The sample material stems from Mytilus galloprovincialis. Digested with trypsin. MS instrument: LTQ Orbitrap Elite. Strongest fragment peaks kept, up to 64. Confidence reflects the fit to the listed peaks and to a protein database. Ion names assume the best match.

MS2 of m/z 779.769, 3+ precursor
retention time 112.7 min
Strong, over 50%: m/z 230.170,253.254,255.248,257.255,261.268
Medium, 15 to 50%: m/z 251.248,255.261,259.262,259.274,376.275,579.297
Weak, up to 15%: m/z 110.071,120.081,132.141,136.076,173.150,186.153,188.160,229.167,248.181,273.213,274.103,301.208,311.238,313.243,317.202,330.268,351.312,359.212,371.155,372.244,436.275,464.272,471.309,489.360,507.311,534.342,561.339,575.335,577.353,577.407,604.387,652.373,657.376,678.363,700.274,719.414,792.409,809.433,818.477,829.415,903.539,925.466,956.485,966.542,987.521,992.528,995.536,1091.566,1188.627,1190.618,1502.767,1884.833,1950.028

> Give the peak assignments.
  376.275 y1 +K[+229.1629]
  489.360 y2 +L
  604.387 y3 +D
  719.414 y4 +D
  818.477 y5 +V
  1091.566 y8 +GSE
  1188.627 y9 +P
  317.202 b1 +[+229.1629]-S
  464.272 b2 +F
  579.297 b3 +D
  678.363 b4 +V
  792.409 b5 +N
  575.335 b6++ +K[+229.1629]
  652.373 b8++ +PG
  436.275 a2
  120.081 Imm-F
  230.170 intact tag

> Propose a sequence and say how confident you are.
[+229.1629]-SFDVNK[+229.1629]PGSEVDDLK[+229.1629] [0.99]